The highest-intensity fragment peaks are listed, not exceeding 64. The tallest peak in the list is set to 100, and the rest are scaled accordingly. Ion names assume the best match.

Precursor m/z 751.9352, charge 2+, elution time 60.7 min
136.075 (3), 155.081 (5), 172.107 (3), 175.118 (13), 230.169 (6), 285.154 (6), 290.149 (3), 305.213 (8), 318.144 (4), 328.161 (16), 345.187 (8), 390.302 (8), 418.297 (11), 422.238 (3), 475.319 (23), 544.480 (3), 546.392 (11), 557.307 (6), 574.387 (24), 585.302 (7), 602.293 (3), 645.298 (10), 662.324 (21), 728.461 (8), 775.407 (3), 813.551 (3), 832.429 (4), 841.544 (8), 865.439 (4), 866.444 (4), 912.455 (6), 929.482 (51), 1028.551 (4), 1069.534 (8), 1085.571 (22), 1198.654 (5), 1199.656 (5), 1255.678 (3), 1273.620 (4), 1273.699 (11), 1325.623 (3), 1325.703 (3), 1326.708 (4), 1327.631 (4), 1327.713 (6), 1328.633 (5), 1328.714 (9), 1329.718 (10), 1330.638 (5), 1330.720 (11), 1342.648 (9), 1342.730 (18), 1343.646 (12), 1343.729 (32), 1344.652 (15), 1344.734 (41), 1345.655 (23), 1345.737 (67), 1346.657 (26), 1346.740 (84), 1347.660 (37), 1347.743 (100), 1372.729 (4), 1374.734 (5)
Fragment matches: 929.482 y9, 574.387 b3, 475.319 b2, 1085.571 y11, 662.324 y6, 328.161 y3-NH3, 175.118 y1, 418.297 b1, 546.392 a3, 645.298 y6-NH3, 305.213 whole tag, 728.461 b5, 841.544 b6, 390.302 a1, 345.187 y3, 585.302 PGLPGY internal, 912.455 y9-NH3, 1028.551 y10, 318.144 PGY internal, 832.429 y8, 422.238 PGLPG internal, 136.075 imm. Y, 813.551 a6, 775.407 y7
Leading candidate: [+304.2071]-LGVPGLPGYP[+15.9949]GR (likely)
Neutral mass: 1501.856 Da

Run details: Source organism: Homo sapiens. Conditioned medium (secretome) of IMR-90 fibroblasts; trypsin digestion, TMT labelling, pooling and fractionation; LC-MS/MS on an Orbitrap Fusion Lumos. The sample: strain: IMR-90; material: lung fibroblast culture supernatant (secretome); method: TMT multiplexed, Orbitrap Fusion Lumos; extract: tryptic peptides. Digested with trypsin.